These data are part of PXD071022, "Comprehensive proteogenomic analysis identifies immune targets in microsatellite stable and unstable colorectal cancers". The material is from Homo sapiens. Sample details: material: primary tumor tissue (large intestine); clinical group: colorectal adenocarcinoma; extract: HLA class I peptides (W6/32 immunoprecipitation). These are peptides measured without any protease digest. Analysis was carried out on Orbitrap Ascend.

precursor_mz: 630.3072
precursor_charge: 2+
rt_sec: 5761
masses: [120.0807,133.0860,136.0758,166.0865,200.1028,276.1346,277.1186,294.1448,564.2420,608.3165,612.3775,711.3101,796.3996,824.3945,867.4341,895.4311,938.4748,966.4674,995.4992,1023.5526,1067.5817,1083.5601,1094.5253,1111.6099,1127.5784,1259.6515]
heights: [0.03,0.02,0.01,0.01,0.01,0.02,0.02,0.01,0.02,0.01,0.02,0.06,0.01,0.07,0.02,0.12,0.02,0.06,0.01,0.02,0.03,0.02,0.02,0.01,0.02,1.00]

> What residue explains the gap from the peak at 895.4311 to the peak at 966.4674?
The gap amounts to 71.0363; the matching residue is alanine (A) at residue mass 71.0371.

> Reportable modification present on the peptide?
Negative.

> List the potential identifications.
- REYDFIAAQF | 0.99

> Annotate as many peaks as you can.
b7 at 895.4311; b6 at 824.3945; b5 at 711.3101; b8 at 966.4674; immonium F at 120.0807; y2-H2O at 276.1346; a8 at 938.4748; b9 at 1094.5253; a7 at 867.4341; b4 at 564.2420; y2-NH3 at 277.1186; a6 at 796.3996; y1 at 166.0865; immonium Y at 136.0758; y2 at 294.1448

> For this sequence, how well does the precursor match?
m/z calculated: 630.3064. Resulting error: +1.3 ppm.

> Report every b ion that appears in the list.
b4, b5, b6, b7, b8 and b9.